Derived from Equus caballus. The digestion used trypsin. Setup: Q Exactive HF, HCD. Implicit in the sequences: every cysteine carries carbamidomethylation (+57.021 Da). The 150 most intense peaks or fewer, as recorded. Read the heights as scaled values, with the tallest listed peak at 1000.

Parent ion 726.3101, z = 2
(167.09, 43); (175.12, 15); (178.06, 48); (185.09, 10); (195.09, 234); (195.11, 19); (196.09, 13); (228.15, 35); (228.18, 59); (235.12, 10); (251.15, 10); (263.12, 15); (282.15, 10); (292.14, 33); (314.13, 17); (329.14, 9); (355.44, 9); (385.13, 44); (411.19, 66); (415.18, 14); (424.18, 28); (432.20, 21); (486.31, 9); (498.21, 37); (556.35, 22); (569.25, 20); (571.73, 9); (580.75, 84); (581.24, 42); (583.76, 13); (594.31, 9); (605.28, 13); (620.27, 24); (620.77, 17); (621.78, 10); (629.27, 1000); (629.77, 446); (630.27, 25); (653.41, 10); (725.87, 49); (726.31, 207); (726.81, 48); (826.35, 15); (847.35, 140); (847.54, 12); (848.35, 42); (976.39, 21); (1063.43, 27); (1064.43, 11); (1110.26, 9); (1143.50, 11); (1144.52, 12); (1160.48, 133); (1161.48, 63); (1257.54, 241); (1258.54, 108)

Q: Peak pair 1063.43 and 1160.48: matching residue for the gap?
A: They sit 97.05 apart, and that matches proline (P) (residue mass 97.05).

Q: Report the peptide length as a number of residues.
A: The peptide has 13 residues.

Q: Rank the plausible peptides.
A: GHPPSEPCGTPCR
Confidence: 0.99

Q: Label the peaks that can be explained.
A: 175.12 y1 | 432.20 y3 | 847.35 y7 | 424.18 y7^2 | 976.39 y8 | 1063.43 y9 | 1160.48 y10 | 580.75 y10^2 | 1257.54 y11 | 629.27 y11^2 | 195.09 b2 | 292.14 b3 | 415.18 y3-NH3 | 620.27 y11-H2O^2 | 167.09 a2 | 726.31 precursor^2 | 185.09 internal PS | 235.12 internal HP | 282.15 internal PPS | 314.13 internal PSE | 411.19 internal PPSE | 196.09 b2 M+1 | 620.77 y11-H2O^2 M+1 | 629.77 y11^2 M+1 | 630.27 y11^2 M+2 | 726.81 precursor^2 M+1 | 848.35 y7 M+1 | 1064.43 y9 M+1 | 1161.48 y10 M+1 | 1258.54 y11 M+1

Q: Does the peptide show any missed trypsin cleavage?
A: Count: 0.

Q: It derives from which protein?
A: Sphingomyelin phosphodiesterase (SMPD1, F6PH25), residues 772 to 784.